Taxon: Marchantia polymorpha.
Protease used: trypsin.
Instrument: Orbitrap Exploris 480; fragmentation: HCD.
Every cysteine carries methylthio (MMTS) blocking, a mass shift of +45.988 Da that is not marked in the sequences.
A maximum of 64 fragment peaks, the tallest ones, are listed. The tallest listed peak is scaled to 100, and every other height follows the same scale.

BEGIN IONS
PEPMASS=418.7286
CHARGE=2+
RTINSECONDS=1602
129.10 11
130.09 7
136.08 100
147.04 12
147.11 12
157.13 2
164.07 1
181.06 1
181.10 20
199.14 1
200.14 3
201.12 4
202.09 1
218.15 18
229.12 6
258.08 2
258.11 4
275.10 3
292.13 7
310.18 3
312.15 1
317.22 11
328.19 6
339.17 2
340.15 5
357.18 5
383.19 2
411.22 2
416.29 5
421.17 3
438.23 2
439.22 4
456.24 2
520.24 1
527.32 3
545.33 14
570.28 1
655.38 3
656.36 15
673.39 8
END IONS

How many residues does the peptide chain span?
Residue count: 7.

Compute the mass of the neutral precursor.
835.443 Da; that is (m/z − 1.00728) times 2.

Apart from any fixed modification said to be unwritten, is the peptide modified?
None.

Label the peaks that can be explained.
147.11 = y1 +K; 218.15 = y2 +A; 317.22 = y3 +V; 416.29 = y4 +V; 545.33 = y5 +E; 673.39 = y6 +Q; 292.13 = b2 +YQ; 421.17 = b3 +E; 520.24 = b4 +V; 129.10 = y1-H2O; 130.09 = y1-NH3; 200.14 = y2-H2O; 201.12 = y2-NH3; 527.32 = y5-H2O; 655.38 = y6-H2O; 656.36 = y6-NH3; 275.10 = b2-NH3; 199.14 = VV internal; 229.12 = EV internal; 258.11 = QE internal; 310.18 = EVV-H2O internal; 328.19 = EVV internal; 339.17 = QEV-H2O internal; 357.18 = QEV internal; 456.24 = QEVV internal; 136.08 = Imm-Y

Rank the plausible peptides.
* YQEVVAK (prob. 99%)

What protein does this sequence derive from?
Uncharacterized protein (Mp_1g20920, A0AAF6ASG5), residues 921 to 927 (other genes whose proteins hold it: 1).

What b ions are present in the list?
b2, b3 and b4.

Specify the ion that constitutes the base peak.
m/z 136.08, ion Imm-Y, the immonium ion of tyrosine.